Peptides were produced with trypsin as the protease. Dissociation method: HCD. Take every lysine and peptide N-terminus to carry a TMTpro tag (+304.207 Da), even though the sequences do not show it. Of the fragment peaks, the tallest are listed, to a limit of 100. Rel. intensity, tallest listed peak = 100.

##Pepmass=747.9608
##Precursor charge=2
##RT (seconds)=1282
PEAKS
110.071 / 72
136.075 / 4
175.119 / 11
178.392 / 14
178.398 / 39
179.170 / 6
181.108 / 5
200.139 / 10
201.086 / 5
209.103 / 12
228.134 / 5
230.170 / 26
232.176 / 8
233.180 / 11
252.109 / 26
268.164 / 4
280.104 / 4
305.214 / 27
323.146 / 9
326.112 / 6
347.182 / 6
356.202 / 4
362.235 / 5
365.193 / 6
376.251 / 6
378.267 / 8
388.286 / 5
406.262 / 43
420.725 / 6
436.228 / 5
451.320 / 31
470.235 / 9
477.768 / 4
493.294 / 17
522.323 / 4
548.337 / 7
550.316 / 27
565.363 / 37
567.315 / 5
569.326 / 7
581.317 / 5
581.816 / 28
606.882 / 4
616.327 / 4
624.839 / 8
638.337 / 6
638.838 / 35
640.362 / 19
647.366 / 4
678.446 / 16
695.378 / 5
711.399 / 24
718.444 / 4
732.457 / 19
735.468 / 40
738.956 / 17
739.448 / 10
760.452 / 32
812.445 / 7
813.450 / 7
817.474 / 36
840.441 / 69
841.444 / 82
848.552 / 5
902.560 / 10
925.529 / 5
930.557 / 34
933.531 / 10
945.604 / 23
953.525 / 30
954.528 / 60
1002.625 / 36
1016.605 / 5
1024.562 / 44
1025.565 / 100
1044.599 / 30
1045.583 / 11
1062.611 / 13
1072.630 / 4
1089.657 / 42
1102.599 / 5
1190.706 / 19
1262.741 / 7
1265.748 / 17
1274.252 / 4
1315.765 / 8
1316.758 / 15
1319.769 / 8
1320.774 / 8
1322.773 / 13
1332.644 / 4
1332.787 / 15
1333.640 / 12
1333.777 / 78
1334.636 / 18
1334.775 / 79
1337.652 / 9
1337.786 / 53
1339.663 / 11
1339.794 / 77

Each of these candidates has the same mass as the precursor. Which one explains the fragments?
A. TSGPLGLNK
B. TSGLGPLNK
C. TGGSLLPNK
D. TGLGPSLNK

Answer: A
The counts of b and y ions that match are 16 for A, 12 for B, 6 for C and 8 for D.

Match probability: 99%
Annotated peaks: [(268.164, "int. GPL"), (305.214, "whole tag"), (378.267, "a1"), (406.262, "b1"), (451.320, "y1"), (493.294, "b2"), (522.323, "a3"), (548.337, "y2-NH3"), (550.316, "b3"), (565.363, "y2"), (647.366, "b4"), (678.446, "y3"), (718.444, "y4-NH3"), (732.457, "a5"), (735.468, "y4"), (738.956, "p-H2O++"), (739.448, "p-NH3++"), (760.452, "b5"), (817.474, "b6"), (848.552, "y5"), (902.560, "a7"), (930.557, "b7"), (945.604, "y6"), (1002.625, "y7"), (1016.605, "a8"), (1044.599, "b8"), (1072.630, "y8-NH3"), (1089.657, "y8")]